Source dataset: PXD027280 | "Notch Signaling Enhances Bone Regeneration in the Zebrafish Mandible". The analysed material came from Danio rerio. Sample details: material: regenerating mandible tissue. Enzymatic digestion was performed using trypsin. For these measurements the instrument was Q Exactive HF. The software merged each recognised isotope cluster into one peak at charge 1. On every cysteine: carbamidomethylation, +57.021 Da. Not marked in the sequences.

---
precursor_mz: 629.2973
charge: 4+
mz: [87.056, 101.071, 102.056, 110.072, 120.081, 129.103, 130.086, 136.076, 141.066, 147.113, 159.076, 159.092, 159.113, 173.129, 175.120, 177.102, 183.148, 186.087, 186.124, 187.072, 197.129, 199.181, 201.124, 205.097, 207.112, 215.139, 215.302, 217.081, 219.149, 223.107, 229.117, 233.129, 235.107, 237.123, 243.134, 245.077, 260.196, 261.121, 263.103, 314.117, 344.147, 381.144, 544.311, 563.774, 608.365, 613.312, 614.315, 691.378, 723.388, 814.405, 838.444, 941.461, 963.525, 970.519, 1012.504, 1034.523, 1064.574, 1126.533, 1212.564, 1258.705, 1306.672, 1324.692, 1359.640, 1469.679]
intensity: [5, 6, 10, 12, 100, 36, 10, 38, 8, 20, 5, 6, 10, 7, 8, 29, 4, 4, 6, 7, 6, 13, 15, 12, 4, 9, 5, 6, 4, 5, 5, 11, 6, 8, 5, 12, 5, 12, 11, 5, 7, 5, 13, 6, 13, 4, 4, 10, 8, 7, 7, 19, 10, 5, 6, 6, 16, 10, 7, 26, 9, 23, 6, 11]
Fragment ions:
147.11: y1 +K
608.37: y5
723.39: y6 +D
941.46: y8 +SM
1012.50: y9 +A
1126.53: y10 +N
563.77: y10 2+
613.31: y11 2+ +V
1469.68: y13 +DE
205.10: b2 +GF
129.10: y1-H2O
130.09: y1-NH3
177.10: a2
141.07: int(AS-H2O)
159.08: int(AS)
173.13: int(VT-CO)
186.09: int(NA)
187.07: int(DA)
201.12: int(VT)
217.08: int(DE-CO)
229.12: int(EV)
245.08: int(DE)
344.15: int(VDE)
87.06: imm(N)
102.06: imm(E)
110.07: imm(H)
120.08: imm(F)
136.08: imm(Y)
Likeliest peptide: GFGFVTYSSVDEVNASMDARPHK
Confidence: 90%
Mods: none
Calculated mass: 2513.1645 Da
Share of listed intensity explained: 58%
From protein: Heterogeneous nuclear ribonucleoprotein A1 (hnrnpa1b, Q803K3)
Protein's organism: Danio rerio
Measured neutral mass: 2513.160 Da